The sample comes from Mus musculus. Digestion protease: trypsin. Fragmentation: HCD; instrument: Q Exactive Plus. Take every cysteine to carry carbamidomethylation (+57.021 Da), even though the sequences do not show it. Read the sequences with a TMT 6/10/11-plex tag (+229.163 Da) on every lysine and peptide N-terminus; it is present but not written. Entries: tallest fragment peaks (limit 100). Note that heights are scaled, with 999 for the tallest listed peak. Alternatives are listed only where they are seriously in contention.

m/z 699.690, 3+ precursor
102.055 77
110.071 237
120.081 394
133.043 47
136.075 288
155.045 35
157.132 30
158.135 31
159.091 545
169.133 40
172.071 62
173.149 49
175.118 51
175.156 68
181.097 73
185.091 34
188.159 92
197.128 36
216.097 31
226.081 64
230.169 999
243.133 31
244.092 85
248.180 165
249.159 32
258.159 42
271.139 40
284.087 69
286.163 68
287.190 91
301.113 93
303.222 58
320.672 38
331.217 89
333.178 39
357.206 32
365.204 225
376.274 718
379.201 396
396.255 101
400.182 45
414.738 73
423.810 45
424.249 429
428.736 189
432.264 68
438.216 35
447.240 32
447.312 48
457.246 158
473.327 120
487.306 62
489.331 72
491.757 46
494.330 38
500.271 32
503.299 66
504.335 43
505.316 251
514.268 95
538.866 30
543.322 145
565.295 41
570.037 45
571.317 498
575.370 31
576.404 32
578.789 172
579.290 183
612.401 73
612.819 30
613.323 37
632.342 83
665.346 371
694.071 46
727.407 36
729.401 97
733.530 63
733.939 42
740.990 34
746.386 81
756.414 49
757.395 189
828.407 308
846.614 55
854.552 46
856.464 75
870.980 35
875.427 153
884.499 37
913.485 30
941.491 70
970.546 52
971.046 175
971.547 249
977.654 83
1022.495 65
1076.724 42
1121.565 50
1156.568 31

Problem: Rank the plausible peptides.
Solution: GHFWVGNELYCEK 99%

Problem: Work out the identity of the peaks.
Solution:
  376.274 y1
  505.316 y2
  665.346 y3
  333.178 y3++
  828.407 y4
  941.491 y5
  287.190 b1
  424.249 b2
  571.317 b3
  286.163 b3++
  757.395 b4
  379.201 b4++
  856.464 b5
  428.736 b5++
  913.485 b6
  457.246 b6++
  514.268 b7++
  1156.568 b8
  578.789 b8++
  487.306 y2-H2O
  396.255 a2
  543.322 a3
  729.401 a4
  172.071 internal GN
  216.097 internal NE-CO
  226.081 internal NE-H2O
  243.133 internal EL
  244.092 internal NE
  271.139 internal VGN
  301.113 internal GNE
  400.182 internal VGNE
  102.055 imm E
  110.071 imm H
  120.081 imm F
  133.043 imm C(cam)
  136.075 imm Y
  159.091 imm W
  230.169 intact tag
  579.290 b8++ isotope

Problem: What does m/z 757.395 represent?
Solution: The ion b4 gives the peak at m/z 757.395; it corresponds to the first 4 residues (GHFW), charge 1+.

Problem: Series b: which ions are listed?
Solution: b1, b2, b3, b4, b5, b6, b7 and b8.